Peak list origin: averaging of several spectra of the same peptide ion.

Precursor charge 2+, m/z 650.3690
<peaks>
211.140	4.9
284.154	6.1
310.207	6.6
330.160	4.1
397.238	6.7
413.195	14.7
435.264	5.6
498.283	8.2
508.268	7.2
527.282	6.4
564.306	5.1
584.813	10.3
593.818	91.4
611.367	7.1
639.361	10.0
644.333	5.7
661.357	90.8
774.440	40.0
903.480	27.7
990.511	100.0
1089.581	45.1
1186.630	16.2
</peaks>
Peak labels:
435.264 y3
564.306 y4
661.357 y5
774.440 y6
903.480 y7
990.511 y8
1089.581 y9
1186.630 y10
593.818 y10++
211.140 b2
310.207 b3
397.238 b4
639.361 b6
644.333 y5-NH3
584.813 y10-H2O++
508.268 b5-H2O
611.367 a6
284.154 int. PVS
330.160 int. SEL
413.195 int. PVSE
Candidate sequences:
#1 IPVSELPEFLR, 99%
Elemental formula: C61H98N14O17; Stretches of unproven order: F9-R11

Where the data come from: Biological source: Zea mays. The fragmentation method was CID.